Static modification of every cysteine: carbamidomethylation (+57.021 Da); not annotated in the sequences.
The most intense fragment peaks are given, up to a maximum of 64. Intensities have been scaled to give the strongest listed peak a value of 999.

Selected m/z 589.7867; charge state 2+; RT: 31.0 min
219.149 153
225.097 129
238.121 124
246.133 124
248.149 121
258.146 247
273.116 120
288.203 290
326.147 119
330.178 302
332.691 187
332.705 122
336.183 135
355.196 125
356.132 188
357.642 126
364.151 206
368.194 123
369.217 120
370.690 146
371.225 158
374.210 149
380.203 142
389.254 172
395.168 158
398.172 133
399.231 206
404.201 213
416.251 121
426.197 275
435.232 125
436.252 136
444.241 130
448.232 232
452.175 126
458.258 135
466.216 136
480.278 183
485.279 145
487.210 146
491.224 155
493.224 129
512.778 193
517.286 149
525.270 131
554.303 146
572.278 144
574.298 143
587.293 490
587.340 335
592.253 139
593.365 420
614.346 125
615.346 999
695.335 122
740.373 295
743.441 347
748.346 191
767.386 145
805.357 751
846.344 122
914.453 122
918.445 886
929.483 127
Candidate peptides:
1. IM[Oxidation]IGNADCLR - high
Modifications: oxidation on M2; Formula: C47H83N15O16S2; Error: +0.4 ppm; Intensity explained: 19%
Peaks accounted for: y2 at 288.203, y3 at 448.232, y6 at 748.346, y7 at 805.357, y8 at 918.445, b3 at 374.210

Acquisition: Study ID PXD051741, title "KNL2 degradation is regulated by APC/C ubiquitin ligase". The sample comes from Arabidopsis thaliana. Experimental condition: extract: IgG bead affinity purification, in-gel tryptic digest. Proteolysis was carried out with trypsin. Acquisition instrument: maXis.